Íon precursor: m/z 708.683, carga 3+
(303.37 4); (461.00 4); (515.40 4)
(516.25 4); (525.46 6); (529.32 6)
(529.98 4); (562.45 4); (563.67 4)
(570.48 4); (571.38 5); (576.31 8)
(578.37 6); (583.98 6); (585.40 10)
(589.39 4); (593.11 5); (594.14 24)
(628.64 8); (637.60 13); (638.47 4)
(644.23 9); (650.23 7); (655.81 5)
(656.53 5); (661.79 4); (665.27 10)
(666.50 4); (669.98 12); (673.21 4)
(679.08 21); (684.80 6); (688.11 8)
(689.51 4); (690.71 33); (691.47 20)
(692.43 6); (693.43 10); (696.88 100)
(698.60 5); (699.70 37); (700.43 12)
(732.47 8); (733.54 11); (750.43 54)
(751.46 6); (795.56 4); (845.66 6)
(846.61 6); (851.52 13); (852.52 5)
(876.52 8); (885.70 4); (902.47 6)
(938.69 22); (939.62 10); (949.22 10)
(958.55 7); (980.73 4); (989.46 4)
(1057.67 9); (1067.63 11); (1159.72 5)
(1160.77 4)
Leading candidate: ASTLDKDLNVESTGDTSAATK (near certain, 99%)
PTMs: none
Molecular formula: C86H146N24O38
Calculated monoisotopic mass: 2123.0230 Da
Matched intensity: 44%
Bonds covered: 9 of 20
Source protein: Large ribosomal subunit protein uL18 (rplR, P46899)
Residues: 56-76
Protein's organism: Bacillus subtilis
Specificity: one end was not made by the enzyme
Order not shown by the fragments: A1-L4, D5-D7, L8-N9, T16-K21
Identified fragments: y6 at 578.37, y12(2+) at 583.98, b11(2+) at 594.14, b12-H2O(2+) at 628.64, b12(2+) at 637.60, b13(2+) at 688.11, y7 at 693.43, y14(2+) at 696.88, y8-H2O at 732.47, y8 at 750.43, y8+i at 751.46, y9 at 851.52, y9+i at 852.52, y17(2+) at 876.52, b9 at 958.55, b10 at 1057.67, y11 at 1067.63

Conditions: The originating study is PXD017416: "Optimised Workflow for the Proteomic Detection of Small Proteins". The biological source of the sample is Bacillus subtilis subsp. subtilis str. 168. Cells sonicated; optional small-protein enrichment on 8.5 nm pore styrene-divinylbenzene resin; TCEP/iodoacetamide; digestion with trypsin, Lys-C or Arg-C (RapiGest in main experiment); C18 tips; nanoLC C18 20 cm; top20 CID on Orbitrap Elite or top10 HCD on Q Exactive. The sample: strain: 168 trp+; material: cells; extract: trypsin digest; method: LTQ Orbitrap Elite, CID. Enzyme: trypsin. Ion dissociation was performed by CID. Fragments were measured at unit resolution, so match them within 0.5 m/z.